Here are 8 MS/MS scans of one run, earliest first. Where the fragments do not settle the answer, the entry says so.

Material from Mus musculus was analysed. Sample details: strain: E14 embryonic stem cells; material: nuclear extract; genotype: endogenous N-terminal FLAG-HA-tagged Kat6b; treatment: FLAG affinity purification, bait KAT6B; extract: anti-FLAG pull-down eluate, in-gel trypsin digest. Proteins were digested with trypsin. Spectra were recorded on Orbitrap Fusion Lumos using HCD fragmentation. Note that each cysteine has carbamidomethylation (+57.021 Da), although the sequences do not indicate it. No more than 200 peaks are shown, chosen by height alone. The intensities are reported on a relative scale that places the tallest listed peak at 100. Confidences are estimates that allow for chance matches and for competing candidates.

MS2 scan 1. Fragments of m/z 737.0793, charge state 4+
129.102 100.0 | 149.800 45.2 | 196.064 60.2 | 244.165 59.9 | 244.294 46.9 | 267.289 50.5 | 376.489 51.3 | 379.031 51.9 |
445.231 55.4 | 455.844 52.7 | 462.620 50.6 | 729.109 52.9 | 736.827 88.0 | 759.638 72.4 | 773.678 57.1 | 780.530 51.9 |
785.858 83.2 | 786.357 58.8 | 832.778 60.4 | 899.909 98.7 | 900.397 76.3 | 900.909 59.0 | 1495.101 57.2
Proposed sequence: KSGAAEEDDSGVEVYYREGEDEVGEPK isolated at M+1 (prob. 0.60) / another sequence or form (prob. 0.40)
Observed mass: 2944.288 Da (M+1 peak)
Explained peaks: y2 = 244.165, y13^2 = 785.858, y15^2 = 899.909, y1-H2O = 129.102, parent^4 = 736.827, y13^2 isotope = 786.357

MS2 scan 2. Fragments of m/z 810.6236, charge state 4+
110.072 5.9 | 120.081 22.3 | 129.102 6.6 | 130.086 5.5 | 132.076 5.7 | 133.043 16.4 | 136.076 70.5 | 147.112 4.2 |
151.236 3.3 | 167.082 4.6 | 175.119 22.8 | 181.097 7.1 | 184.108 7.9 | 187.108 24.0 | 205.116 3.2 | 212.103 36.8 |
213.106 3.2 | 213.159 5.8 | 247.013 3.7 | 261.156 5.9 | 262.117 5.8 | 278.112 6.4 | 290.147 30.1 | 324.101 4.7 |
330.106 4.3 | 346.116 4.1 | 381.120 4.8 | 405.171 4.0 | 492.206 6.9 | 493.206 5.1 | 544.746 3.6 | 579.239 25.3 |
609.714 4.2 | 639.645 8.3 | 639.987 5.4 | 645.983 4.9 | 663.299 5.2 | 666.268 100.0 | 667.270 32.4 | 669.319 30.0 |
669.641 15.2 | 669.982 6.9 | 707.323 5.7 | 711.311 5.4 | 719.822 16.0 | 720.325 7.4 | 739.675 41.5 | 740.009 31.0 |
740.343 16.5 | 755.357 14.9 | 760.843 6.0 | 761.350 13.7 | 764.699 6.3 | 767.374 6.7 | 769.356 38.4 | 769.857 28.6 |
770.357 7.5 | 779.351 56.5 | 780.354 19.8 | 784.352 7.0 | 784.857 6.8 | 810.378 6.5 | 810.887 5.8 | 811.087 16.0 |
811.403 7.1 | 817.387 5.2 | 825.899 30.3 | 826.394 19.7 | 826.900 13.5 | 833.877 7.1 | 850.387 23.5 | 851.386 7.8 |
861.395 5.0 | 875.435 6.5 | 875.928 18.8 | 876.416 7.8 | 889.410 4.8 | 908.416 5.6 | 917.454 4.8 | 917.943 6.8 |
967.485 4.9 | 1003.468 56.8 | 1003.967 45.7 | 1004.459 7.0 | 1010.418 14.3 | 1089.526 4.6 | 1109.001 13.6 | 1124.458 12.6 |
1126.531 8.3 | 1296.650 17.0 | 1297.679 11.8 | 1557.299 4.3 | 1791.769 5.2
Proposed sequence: FNIHNKYEDYNVIVTTYNCAISSSDDR isolated at M+1 (prob. 0.99)
PTMs: only the fixed ones; Backbone bonds with an ion: 16 of 26; Observed mass: 3238.465 Da (M+1 peak); Order not shown by the fragments: F1-N2, I3-Y7, E8-N11, T15-Y17
Explained peaks: y1 = 175.119, y2 = 290.147, y3 = 405.171, y4 = 492.206, y5 = 579.239, y6 = 666.268, y7 = 779.351, y8 = 850.387, y9 = 1010.418, y10 = 1124.458, b2 = 262.117, b7 = 917.454, b11^2 = 719.822, b12^2 = 769.356, b13^2 = 825.899, b14^2 = 875.435, y7-H2O = 761.350, b11-NH3^2 = 711.311, b12-NH3^2 = 760.843, b13-NH3^2 = 817.387, b16-H2O^2 = 967.485, parent^4 = 810.378, VI internal = 213.159, YN internal = 278.112, NCA internal = 346.116, immonium H = 110.072, immonium F = 120.081, immonium C(cam) = 133.043, immonium Y = 136.076, y6 isotope = 667.270, b11^2 isotope = 720.325, b12^2 isotope = 769.857, b12^2 2nd isotope = 770.357, y7 isotope = 780.354, b13^2 isotope = 826.394, b13^2 2nd isotope = 826.900, y8 isotope = 851.386

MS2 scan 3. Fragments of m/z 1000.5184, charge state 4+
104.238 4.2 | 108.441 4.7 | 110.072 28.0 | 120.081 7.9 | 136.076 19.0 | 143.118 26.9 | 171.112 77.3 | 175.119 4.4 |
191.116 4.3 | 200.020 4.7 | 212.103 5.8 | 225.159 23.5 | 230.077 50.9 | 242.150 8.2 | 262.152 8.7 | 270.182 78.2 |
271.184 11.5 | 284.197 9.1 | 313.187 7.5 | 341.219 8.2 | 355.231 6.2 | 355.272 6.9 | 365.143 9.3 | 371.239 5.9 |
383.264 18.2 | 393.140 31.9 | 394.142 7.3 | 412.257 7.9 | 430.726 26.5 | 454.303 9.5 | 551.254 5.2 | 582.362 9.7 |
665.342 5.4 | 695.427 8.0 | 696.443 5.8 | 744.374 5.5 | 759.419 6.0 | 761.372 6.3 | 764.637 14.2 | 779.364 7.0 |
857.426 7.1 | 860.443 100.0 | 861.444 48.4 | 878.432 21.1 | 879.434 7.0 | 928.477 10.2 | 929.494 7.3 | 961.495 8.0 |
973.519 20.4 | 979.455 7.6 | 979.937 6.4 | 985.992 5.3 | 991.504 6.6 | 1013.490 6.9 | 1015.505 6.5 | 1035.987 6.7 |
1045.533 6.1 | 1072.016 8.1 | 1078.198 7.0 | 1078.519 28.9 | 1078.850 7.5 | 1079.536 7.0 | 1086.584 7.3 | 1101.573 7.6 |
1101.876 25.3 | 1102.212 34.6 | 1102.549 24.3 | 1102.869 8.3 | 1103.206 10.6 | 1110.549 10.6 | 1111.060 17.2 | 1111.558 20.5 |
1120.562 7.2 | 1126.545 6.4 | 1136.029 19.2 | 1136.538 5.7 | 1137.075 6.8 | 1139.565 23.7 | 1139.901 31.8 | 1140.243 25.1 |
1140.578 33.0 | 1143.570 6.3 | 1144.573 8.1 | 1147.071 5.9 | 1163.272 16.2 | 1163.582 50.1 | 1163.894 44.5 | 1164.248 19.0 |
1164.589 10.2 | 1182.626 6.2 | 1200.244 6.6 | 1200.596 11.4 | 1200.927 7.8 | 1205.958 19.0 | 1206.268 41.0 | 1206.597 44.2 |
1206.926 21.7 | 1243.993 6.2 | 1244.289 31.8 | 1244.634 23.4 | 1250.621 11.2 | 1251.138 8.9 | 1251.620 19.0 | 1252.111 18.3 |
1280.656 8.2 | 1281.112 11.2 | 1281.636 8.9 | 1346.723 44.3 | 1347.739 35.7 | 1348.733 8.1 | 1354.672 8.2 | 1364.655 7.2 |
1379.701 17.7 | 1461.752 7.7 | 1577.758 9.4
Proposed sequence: VAVLQALASTVNRDPTAAPYVFHDDPYLIPTSALESR isolated at M+1 (prob. 0.60) / VAVLQALASTVN(deam)RDPTAAPYVFHDDPYLIPTSALESR (prob. 0.20) / another sequence or form (prob. 0.20)
Observed mass: 3998.044 Da (M+1 peak)
Explained peaks under the best match: y1 = 175.119, y2 = 262.152, y8 = 860.443, y8^2 = 430.726, y9 = 973.519, y12 = 1346.723, y13 = 1461.752, y15^2 = 857.426, y19^2 = 1110.549, y27^3 = 1015.505, y29^3 = 1078.198, y30^3 = 1101.876, y31^3 = 1139.565, b2 = 171.112, b3 = 270.182, b4 = 383.264, b6 = 582.362, y20-H2O^2 = 1137.075, b15-H2O^2 = 759.419, a2 = 143.118, a4 = 355.272, LQ internal = 242.150, AVL internal = 284.197, LQA internal = 313.187, VLQ internal = 341.219, AVLQ internal = 412.257, immonium H = 110.072, immonium F = 120.081, immonium Y = 136.076, b3 isotope = 271.184, y8 isotope = 861.444, y30^3 isotope = 1102.212, y30^3 2nd isotope = 1102.549, y19^2 isotope = 1111.060, y19^2 2nd isotope = 1111.558, y31^3 isotope = 1139.901, y31^3 2nd isotope = 1140.243, y31^3 3rd isotope = 1140.578

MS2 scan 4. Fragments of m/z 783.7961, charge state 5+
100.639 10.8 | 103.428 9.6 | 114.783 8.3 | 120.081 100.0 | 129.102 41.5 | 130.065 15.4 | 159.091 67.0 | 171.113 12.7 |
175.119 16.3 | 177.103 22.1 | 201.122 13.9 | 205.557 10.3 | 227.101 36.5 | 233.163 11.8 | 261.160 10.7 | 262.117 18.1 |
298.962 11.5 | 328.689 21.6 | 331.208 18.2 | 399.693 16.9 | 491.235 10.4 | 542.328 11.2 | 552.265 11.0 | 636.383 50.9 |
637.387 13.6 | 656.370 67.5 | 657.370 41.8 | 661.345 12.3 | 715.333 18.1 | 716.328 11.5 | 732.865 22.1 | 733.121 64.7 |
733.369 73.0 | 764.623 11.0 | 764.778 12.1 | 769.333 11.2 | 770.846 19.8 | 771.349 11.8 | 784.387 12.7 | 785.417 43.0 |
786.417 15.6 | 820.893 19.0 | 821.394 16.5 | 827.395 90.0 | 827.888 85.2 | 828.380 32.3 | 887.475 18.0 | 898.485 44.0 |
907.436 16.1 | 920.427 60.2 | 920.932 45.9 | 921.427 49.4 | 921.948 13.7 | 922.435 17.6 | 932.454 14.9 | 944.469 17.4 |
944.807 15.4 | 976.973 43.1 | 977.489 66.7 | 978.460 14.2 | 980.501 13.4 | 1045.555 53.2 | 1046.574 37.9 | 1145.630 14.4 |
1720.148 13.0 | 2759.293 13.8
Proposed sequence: KTDDDRWGHVVCALWIPEVGFANTVFIEPIDGVR isolated at M+3 (prob. 0.90)
PTMs: only the fixed ones; Backbone bonds with an ion: 10 of 33; Observed mass: 3913.944 Da (M+3 peak); Order not shown by the fragments: K1-A13, P17-V25, P29-D31, G32-V33
Explained peaks: y1 = 175.119, y3 = 331.208, y6 = 656.370, y6^2 = 328.689, y7 = 785.417, y8 = 898.485, y9 = 1045.555, y18^2 = 980.501, b13^2 = 770.846, b14^2 = 827.395, b15^2 = 920.427, b16^2 = 976.973, TV internal = 201.122, PE internal = 227.101, FI-CO internal = 233.163, FI internal = 261.160, immonium F = 120.081, immonium W = 159.091, y6 isotope = 657.370, b13^2 isotope = 771.349, y7 isotope = 786.417, b15^2 isotope = 920.932, b15^2 2nd isotope = 921.427

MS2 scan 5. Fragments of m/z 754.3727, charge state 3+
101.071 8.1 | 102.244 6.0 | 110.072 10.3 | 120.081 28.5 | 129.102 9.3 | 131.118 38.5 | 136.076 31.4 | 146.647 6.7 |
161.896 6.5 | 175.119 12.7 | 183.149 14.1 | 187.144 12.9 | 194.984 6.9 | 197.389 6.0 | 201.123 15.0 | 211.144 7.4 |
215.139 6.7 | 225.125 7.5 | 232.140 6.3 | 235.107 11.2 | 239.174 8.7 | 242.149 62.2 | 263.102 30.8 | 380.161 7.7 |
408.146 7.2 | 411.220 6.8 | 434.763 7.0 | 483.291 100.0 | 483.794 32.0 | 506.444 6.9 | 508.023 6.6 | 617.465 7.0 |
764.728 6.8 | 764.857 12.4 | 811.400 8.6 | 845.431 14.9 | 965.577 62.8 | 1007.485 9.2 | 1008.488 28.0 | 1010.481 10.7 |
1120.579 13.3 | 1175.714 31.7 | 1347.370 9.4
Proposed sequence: LQFSYVECLLYSFHQ(deam)LGR (prob. 0.75) / another sequence or form (prob. 0.25)
Observed mass: 2260.096 Da
Explained peaks: y1 = 175.119, y2 = 232.140, y7 = 845.431, y8 = 1008.488, y16^2 = 1010.481, b2 = 242.149, b2-NH3 = 225.125, immonium Q = 101.071, immonium H = 110.072, immonium F = 120.081, immonium Y = 136.076

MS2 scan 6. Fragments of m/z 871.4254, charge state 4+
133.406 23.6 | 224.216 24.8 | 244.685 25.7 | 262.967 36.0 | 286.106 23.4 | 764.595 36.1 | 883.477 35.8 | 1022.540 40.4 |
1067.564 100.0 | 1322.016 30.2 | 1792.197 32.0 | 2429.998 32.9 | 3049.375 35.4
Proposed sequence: EEWKFDTLCDLYDTLTITQAVIFCNTKR isolated at M+2 (prob. 0.60) / another sequence or form (prob. 0.40)
Observed mass: 3481.672 Da (M+2 peak)
Explained peaks: y15^2 = 883.477, y17^2 = 1022.540

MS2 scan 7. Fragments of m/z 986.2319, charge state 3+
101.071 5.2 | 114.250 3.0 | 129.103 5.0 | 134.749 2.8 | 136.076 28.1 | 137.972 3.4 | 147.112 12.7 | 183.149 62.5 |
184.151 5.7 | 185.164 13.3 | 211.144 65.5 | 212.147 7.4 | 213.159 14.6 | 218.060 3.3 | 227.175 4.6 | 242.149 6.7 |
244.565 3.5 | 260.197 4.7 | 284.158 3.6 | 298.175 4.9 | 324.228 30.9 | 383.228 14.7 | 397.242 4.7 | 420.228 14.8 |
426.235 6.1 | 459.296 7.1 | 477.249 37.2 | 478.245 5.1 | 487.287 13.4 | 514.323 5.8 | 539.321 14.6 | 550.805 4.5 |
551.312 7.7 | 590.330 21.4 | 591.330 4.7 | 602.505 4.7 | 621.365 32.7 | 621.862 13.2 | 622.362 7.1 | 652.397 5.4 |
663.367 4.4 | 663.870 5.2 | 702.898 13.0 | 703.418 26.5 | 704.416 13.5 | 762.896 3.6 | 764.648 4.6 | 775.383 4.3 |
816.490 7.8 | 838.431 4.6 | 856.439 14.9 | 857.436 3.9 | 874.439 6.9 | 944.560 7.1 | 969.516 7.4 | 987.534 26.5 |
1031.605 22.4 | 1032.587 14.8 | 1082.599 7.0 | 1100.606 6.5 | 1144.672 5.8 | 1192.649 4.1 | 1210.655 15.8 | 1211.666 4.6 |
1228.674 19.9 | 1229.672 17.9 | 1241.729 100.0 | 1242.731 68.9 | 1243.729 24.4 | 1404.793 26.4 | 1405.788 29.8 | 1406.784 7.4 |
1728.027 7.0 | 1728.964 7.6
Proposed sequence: VLSTLGSSEILQPLLYPLSQIIIGCIK isolated at M+1 (prob. 0.99)
PTMs: only the fixed ones; Backbone bonds with an ion: 17 of 26; Observed mass: 2955.674 Da (M+1 peak); Order not shown by the fragments: V1-L2, S3-L5, G6-E9, P13-L15
Explained peaks: y1 = 147.112, y2 = 260.197, y3 = 420.228, y4 = 477.249, y5 = 590.330, y6 = 703.418, y7 = 816.490, y8 = 944.560, y9 = 1031.605, y10 = 1144.672, y11 = 1241.729, y11^2 = 621.365, y12 = 1404.793, y12^2 = 702.898, y15 = 1728.027, b2 = 213.159, b5 = 514.323, b9 = 874.439, b11 = 1100.606, b12 = 1228.674, y1-H2O = 129.103, b4-H2O = 383.228, b9-H2O = 856.439, b10-H2O = 969.516, b11-H2O = 1082.599, b12-H2O = 1210.655, a2 = 185.164, PL-CO internal = 183.149, PL internal = 211.144, GC internal = 218.060, IL internal = 227.175, LQ internal = 242.149, PLS internal = 298.175, PLL internal = 324.228, PLSQ internal = 426.235, PLLY internal = 487.287, PLSQI internal = 539.321, PLSQII internal = 652.397, immonium Q = 101.071, immonium Y = 136.076, PL-CO internal isotope = 184.151, PL internal isotope = 212.147, y5 isotope = 591.330, y11^2 isotope = 621.862, y11^2 2nd isotope = 622.362, y6 isotope = 704.416, b9-H2O isotope = 857.436, b12-H2O isotope = 1211.666, b12 isotope = 1229.672, y11 isotope = 1242.731, y11 2nd isotope = 1243.729, y12 isotope = 1405.788, y12 2nd isotope = 1406.784

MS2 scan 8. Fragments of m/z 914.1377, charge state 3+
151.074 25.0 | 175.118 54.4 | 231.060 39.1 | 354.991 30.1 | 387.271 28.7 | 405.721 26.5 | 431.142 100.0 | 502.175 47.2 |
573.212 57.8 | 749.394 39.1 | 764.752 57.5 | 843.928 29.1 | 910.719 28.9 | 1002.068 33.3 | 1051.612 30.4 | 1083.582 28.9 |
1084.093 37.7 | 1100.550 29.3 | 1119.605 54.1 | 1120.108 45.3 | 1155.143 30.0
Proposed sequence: DDEAAAVALSSLVHALDELN(deam)M(ox)VAIVR isolated at M+1 (prob. 0.80) / DDEAAAVALSSLVHALDELNM(ox)VAIVR isolated at M+2 (prob. 0.10)
Observed mass: 2739.391 Da (M+1 peak)
Explained peaks under the best match: y1 = 175.118, y3 = 387.271, y13^2 = 749.394, y21^2 = 1119.605, b2 = 231.060, b4 = 431.142, b5 = 502.175, b6 = 573.212, y21^2 isotope = 1120.108